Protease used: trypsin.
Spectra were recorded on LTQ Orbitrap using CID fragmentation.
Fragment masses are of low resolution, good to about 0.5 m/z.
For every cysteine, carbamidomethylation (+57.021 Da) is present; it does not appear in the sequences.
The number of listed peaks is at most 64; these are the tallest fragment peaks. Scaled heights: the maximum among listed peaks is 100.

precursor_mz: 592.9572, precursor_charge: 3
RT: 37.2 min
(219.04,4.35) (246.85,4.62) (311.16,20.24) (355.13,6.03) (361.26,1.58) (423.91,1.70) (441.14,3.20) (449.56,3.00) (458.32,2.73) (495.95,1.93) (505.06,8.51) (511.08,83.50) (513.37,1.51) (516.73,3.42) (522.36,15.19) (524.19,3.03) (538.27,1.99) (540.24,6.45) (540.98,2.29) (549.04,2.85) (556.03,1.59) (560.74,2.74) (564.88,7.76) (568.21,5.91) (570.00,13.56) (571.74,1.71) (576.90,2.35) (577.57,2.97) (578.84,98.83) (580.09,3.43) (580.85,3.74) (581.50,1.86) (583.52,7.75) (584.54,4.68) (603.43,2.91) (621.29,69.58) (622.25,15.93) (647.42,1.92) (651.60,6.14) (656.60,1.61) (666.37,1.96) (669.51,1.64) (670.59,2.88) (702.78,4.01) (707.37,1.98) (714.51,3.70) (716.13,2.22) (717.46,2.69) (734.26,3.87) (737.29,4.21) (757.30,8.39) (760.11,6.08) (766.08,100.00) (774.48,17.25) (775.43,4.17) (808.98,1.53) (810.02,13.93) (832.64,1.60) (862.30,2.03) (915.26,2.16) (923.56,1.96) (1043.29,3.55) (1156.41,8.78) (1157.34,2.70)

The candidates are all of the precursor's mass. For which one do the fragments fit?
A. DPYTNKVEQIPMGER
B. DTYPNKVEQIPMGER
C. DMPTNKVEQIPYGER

DMPTNKVEQIPYGER, candidate C. Matches (b and y ions) = 5 for A, 5 for B and 18 for C.

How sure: firm, 99%
Assigned peaks: a2 = 219.04 | b2 = 246.85 | y5++ = 311.16 | b8++ = 458.32 | y13-H2O+++ = 505.06 | y13+++ = 511.08 | b9++ = 522.36 | y4 = 524.19 | b10-H2O++ = 570.00 | b10++ = 578.84 | y5 = 621.29 | y5 isotope = 622.25 | y12++ = 717.46 | y6 = 734.26 | b13++ = 737.29 | y13-NH3++ or y13-H2O++ = 757.30 | y13++ = 766.08 | y7 = 862.30 | b8 = 915.26 | b9 = 1043.29 | b10 = 1156.41 | b10 isotope = 1157.34